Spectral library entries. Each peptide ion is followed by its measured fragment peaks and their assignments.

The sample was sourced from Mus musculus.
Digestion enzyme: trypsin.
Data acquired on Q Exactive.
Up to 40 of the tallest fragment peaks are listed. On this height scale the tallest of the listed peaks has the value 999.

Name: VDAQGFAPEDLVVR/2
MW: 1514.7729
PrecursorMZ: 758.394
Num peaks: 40
101.071 93 immonium Q
120.081 121 immonium F
136.076 111
145.108 101
159.076 86 internal DA-CO
159.113 74
169.097 81 internal AP
175.119 543 y1
186.087 86 internal QG
187.071 108 internal DA
187.108 157 a2
200.103 152 internal AQ
215.102 425 b2
227.102 72 internal PE
244.075 98
257.125 76 internal AQG
272.070 336
274.151 91
281.050 95
286.139 130 b3
291.215 150
299.061 79
315.129 91 internal DAQ
342.129 231 internal PED
373.256 73 y3
384.086 89
401.112 284
455.213 151 internal PEDL
486.340 569 y4
554.283 104 internal PEDLV
601.372 152 y5
769.433 279
827.462 999 y7
898.499 581 y8
1045.567 237 y9
1102.589 727 y10
1130.615 107
1213.621 93 y11-NH3
1243.701 99
1372.741 116
Assignment confidence: secure, 99%

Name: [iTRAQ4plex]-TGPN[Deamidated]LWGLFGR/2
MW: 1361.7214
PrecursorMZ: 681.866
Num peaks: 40
110.071 92
120.081 288 immonium F
130.065 52
136.076 144
145.109 211 tag ion
158.092 91 y1-NH3
159.092 161 immonium W
169.134 50
175.119 279 y1
201.123 53
215.114 59 y2-NH3
218.161 309 a1
232.140 93 y2
246.157 204 b1
283.103 84
291.214 157
303.179 49 b2
357.192 131 internal LWG
362.182 119 y3-NH3
379.209 88 y3
418.243 48
473.248 75
491.258 78
515.258 579 b4
543.326 55
549.314 156 y5
628.344 127 b5
687.382 52
718.367 47 y6-NH3
735.394 242 y6
848.478 999 y7
868.463 50
869.462 57
871.443 87 b7
917.498 60
946.483 72 y8-NH3
963.505 321 y8
1060.557 100 y9
1117.579 168 y10
1218.627 466
Assignment confidence: secure, 99%